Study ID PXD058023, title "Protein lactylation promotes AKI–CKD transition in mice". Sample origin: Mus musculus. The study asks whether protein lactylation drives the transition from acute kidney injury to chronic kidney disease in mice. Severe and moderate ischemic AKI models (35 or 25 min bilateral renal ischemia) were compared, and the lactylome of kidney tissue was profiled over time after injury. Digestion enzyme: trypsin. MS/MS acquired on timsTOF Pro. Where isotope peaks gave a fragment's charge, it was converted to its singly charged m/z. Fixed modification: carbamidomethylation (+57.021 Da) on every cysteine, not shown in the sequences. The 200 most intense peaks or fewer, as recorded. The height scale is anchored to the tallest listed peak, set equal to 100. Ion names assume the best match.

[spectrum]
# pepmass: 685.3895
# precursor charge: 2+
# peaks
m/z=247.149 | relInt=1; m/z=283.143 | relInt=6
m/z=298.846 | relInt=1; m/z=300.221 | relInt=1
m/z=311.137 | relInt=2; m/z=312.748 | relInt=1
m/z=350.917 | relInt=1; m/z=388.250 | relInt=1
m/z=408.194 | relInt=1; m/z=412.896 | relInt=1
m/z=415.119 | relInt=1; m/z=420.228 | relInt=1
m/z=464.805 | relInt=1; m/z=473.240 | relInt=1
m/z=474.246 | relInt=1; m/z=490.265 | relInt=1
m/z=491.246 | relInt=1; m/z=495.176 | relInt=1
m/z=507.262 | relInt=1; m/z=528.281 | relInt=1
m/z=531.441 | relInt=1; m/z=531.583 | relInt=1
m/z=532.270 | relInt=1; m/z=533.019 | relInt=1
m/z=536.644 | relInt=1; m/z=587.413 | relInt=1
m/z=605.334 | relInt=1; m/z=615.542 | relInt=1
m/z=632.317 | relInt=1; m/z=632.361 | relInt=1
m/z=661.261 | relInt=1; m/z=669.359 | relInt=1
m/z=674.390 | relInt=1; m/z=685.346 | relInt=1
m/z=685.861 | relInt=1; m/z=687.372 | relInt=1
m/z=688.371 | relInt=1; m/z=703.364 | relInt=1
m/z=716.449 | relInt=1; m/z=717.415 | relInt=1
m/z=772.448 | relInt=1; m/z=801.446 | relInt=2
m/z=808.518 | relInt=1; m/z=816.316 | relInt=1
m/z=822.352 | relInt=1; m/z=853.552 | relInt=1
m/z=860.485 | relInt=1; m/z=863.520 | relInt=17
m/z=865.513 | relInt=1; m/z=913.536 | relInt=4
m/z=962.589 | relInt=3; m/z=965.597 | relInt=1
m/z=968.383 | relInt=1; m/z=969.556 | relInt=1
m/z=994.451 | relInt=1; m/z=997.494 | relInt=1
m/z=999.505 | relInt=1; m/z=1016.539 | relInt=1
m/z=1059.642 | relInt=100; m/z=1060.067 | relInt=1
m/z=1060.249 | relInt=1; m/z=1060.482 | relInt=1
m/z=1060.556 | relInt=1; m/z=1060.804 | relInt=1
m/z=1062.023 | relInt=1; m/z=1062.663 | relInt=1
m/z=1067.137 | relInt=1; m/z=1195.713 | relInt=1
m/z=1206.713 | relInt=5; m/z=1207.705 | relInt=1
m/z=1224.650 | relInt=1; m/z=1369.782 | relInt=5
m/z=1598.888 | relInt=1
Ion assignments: 587.41 = y4, 716.45 = y5, 863.52 = y6, 962.59 = y7, 1059.64 = y8, 1206.71 = y9, 311.14 = b2, 408.19 = b3, 507.26 = b4, 997.49 = b7, 283.14 = a2, 473.24 = int. PVFE, 491.25 = int. FEK[hydroxyisobutyryl], 687.37 = int. PVFEK[hydroxyisobutyryl]
Possible identities: {"YFPVFEK[hydroxyisobutyryl]ILK": "85%"}
Mods: hydroxyisobutyrylation on K7 | Calculated monoisotopic mass: 1368.7693 Da | Explained intensity: 79% | Protein: Glutathione S-transferase A4 (Gsta4, P24472) | Residues whose order the peaks leave open: I8-K10